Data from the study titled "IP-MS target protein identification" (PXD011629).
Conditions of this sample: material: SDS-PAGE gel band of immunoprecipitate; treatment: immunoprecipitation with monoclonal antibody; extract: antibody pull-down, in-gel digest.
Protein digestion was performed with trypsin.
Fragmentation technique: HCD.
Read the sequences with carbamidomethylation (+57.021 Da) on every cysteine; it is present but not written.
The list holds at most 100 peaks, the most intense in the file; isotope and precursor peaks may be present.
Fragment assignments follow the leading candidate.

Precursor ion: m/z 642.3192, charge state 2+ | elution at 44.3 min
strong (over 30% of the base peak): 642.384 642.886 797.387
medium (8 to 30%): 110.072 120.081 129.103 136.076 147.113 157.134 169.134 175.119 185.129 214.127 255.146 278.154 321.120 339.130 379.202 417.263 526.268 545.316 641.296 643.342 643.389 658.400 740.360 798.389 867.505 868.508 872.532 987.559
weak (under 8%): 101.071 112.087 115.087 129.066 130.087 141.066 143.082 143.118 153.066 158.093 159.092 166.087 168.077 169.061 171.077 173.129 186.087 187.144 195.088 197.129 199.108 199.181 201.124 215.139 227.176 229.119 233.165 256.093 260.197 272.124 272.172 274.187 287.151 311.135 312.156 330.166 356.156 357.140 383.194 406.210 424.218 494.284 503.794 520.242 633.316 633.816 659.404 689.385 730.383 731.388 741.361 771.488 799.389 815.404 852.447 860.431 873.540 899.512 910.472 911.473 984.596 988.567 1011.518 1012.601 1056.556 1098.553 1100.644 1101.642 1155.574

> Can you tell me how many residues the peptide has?
Its length is 12 residues.

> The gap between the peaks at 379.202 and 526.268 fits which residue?
A residue mass of 147.068, that of phenylalanine (F), matches the observed gap of 147.066.

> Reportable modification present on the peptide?
No, none.

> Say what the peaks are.
a1 101.071 | F immonium 120.081 | y1-H2O 129.103 | y1-NH3 130.087 | y1 147.113 | a2 158.093 | b2-H2O 168.077 | b2-NH3 169.061 | b2 186.087 | b3-NH3 256.093 | internal-GVD 272.124 | y2 278.154 | b4-H2O 356.156 | b4-NH3 357.140 | y3 379.202 | y4 526.268 | parent-H2O++ 633.316 | parent-H2O++ isotope 633.816 | y6 740.360 | y6 isotope 741.361 | y7 797.387 | y7 isotope 798.389 | y7 2nd isotope 799.389 | y8 910.472 | y8 isotope 911.473 | y9 1011.518 | y10 1098.553 | y11 1155.574

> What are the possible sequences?
QGSTIGVDFTMK
Assignment confidence: secure

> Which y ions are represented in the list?
y1, y2, y3, y4, y6, y7, y8, y9, y10 and y11.

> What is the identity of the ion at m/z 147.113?
Assignment for m/z 147.113: y1, i.e. the last residue (K), charge 1+.

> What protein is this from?
Ras-related protein Rab-43 (RAB43, Q86YS6, Homo sapiens), residues 47 to 58.

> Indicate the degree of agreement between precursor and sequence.
By calculation the m/z is 642.3186, which means an error of +0.9 ppm.